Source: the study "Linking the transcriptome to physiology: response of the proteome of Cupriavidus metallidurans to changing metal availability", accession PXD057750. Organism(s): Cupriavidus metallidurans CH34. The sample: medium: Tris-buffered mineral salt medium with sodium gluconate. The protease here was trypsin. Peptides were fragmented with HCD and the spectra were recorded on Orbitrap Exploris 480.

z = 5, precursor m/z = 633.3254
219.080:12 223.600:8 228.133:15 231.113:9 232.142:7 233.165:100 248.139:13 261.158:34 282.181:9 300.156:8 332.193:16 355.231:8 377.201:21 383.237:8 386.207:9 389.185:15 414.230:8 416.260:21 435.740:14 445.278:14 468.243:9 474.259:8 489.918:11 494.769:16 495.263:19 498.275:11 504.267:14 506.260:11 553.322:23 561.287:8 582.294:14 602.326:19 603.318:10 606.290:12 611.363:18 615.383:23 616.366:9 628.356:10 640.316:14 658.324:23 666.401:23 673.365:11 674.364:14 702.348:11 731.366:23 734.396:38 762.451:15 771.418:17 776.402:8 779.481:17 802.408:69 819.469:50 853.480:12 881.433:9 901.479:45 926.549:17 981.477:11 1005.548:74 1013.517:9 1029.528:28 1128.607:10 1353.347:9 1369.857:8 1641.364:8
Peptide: QFTVFGQHVHIGC[Carbamidomethyl]PSPDESLFLLHAIGR (confidence 90%)
Modified residues: carbamidomethylation on C13
Formula: C144H216N40O39S
Theoretical neutral mass: 3161.5869 Da
Error: +1.2 ppm
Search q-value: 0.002
Source protein: Putative glutamate--cysteine ligase 2 (Rmet_3485, Q1LHL9)
Location: 129-156
Peak labels:
734.396 → y13^2
666.401 → y6
553.322 → y5
416.260 → y4
779.481 → y7
926.549 → y8
762.451 → y7-NH3
582.294 → b10-H2O^2
248.139 → a2
606.290 → b5-NH3
628.356 → y11^2
232.142 → y2
Further peaks fit a co-eluting peptide: M[Oxidation]AGLPATLVQVAEQDALR (3+, m/z 633.67): b2 219.080, b4 389.185, y5 602.326, y6 731.366, y9 1029.528